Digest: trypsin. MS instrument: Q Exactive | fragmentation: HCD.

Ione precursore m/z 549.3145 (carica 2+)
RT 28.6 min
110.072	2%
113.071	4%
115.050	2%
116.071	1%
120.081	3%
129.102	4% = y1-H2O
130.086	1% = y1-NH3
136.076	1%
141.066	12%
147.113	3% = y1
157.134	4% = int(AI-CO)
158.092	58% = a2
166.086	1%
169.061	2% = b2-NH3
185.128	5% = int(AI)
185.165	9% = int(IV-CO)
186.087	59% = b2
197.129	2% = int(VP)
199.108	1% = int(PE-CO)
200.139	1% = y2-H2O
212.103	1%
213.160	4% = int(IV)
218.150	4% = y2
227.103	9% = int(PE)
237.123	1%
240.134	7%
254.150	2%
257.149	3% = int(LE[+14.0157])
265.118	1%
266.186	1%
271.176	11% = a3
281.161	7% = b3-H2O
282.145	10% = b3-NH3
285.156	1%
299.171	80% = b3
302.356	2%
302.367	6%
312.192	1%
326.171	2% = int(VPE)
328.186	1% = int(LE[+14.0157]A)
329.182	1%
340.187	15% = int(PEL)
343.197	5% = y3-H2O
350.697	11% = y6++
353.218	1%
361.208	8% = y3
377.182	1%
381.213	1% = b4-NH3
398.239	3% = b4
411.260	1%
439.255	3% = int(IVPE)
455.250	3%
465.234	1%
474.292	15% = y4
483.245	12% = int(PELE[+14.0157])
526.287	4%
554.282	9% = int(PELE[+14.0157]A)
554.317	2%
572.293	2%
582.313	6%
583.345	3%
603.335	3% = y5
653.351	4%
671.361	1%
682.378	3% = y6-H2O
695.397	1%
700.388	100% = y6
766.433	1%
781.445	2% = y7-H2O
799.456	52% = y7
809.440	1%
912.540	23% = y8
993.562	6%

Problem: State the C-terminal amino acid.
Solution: K (lysine).

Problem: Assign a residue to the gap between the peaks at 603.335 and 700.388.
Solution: Spacing 97.053 -> proline (P), residue mass 97.053.

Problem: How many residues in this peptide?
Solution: 10 residues long.

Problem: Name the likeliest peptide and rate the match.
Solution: NAIVPELE[+14.0157]AK 90%